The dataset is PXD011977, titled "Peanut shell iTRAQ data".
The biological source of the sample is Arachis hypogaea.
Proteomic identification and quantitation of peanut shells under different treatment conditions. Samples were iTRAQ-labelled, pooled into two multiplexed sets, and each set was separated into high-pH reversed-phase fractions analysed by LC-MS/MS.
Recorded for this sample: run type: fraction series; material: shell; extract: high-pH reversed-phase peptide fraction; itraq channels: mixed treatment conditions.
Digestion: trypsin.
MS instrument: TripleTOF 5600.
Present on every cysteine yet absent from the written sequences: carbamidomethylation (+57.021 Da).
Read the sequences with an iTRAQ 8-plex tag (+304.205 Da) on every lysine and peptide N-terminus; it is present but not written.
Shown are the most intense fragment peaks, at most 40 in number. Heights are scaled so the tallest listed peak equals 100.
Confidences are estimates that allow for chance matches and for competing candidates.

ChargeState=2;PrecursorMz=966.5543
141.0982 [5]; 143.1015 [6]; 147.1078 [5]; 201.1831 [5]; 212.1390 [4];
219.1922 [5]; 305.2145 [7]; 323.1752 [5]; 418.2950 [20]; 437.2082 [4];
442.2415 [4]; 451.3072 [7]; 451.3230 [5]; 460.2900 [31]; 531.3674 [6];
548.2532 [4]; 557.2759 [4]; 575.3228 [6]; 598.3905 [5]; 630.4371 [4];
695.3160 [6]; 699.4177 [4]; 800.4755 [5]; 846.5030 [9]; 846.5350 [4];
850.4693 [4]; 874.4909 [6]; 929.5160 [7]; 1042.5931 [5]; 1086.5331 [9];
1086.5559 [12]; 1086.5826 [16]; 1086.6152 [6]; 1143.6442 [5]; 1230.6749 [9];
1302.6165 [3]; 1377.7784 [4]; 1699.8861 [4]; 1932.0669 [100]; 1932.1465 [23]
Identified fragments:
| m/z | ion |
|---|---|
| 460.2900 | y4 |
| 418.2950 | b1 |
| 1086.5826 | y10 |
| 305.2145 | tag ion |
| 575.3228 | y5 |
| 874.4909 | y8 |
| 846.5350 | b5 |
| 630.4371 | b3 |
What it could be: {"IIVTDPDSVLN[Deamidated]ALTR": "75%"}
Neutral mass: 1931.094 Da